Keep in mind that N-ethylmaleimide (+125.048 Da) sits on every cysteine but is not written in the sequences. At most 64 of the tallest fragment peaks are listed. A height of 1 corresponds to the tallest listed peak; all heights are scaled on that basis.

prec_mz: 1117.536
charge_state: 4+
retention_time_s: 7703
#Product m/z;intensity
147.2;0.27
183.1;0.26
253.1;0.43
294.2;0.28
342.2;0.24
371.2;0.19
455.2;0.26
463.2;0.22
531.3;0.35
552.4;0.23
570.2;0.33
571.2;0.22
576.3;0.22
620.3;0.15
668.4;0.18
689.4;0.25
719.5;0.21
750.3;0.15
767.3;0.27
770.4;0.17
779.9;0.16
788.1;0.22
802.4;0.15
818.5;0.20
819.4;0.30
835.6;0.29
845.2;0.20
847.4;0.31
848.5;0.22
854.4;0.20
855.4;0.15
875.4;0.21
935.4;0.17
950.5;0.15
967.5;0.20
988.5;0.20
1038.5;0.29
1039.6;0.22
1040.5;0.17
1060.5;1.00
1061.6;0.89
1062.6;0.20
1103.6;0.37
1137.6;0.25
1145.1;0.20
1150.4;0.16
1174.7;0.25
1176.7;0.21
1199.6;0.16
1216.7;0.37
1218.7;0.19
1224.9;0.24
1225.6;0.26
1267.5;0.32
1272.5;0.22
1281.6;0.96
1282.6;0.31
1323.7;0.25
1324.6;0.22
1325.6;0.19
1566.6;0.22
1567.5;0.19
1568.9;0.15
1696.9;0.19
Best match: DHPIILEGLDLVEEDDQFTHMLPLEDDYNPEDVLNVFK (almost certain, 99%)
Elemental formula: C200H300N46O68S | Calculated mass: 4466.1152 Da | Share of listed intensity explained: 39% | Taxon: Homo sapiens | Neutral mass: 4466.115 Da | Order not fixed by the main ion series: D1-H2, P3-I4, V12-D15, D16-M21, P23-Y28, P30-D32, L34-V36
Ions assigned: 147.2 y1; 253.1 b2; 294.2 y2; 463.2 b4; 552.4 b10 2+; 576.3 b5; 620.3 y5; 689.4 b6; 719.5 y6; 818.5 b7; 845.2 b15 2+; 875.4 b8; 988.5 b9; 1060.5 y9; 1103.6 b10; 1174.7 y10; 1216.7 b11; 1224.9 b21 2+; 1281.6 b22 2+; 1323.7 y22-H2O 2+

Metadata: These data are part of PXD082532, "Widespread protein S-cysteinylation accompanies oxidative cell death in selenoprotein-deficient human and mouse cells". Organisms in this study: Homo sapiens and Mus musculus. Recorded for this sample: extract: in-gel tryptic digest. Digested with trypsin. Fragment spectra were generated by HCD and measured on Orbitrap Fusion Lumos. Low-resolution MS/MS; allow 0.5 m/z on fragment masses.